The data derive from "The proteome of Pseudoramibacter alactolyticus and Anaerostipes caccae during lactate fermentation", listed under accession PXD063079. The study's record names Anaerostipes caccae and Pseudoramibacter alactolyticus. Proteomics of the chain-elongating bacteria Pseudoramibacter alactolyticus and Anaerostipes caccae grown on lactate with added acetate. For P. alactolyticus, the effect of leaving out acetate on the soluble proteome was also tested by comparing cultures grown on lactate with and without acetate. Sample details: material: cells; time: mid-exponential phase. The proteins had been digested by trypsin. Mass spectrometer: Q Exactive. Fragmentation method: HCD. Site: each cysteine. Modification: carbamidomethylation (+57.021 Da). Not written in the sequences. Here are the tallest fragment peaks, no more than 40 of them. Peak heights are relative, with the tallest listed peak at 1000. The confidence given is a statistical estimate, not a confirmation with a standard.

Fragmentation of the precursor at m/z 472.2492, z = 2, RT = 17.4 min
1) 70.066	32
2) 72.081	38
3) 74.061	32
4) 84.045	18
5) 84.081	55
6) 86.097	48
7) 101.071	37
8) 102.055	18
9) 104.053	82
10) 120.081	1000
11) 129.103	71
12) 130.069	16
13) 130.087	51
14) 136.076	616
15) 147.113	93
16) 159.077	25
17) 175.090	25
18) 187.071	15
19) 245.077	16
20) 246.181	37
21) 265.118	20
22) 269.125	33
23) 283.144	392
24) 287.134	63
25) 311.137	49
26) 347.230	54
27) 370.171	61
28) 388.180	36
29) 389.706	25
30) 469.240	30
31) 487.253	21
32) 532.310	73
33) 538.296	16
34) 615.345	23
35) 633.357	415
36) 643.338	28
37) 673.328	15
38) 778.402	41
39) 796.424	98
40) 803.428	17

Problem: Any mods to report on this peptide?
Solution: No modification to report.

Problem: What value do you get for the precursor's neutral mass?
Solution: 942.484 Da = 2 × (m/z − 1.00728).

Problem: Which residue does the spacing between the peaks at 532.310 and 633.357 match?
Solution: Difference 101.047, in line with threonine (T) (residue mass 101.048).

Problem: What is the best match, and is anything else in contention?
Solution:
1) FYTGQTVK (prob. 0.99)

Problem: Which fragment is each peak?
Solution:
72.081 → immonium V
74.061 → immonium T
84.045 → immonium Q-NH3
84.081 → immonium K-NH3
101.071 → immonium Q
120.081 → immonium F
129.103 → y1-H2O+
130.087 → y1-NH3+
136.076 → immonium Y
147.113 → y1+
159.077 → internal-TG
246.181 → y2+
265.118 → internal-YT
269.125 → internal-TGQ-H2O
283.144 → a2+
287.134 → internal-TGQ
311.137 → b2+
347.230 → y3+
388.180 → internal-TGQT
389.706 → y7-H2O++
532.310 → y5+
615.345 → y6-H2O+
633.357 → y6+
778.402 → y7-H2O+
796.424 → y7+

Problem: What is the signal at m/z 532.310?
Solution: m/z 532.310: y5+, the last 5 residues (GQTVK), charge 1+.

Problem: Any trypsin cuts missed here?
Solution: None.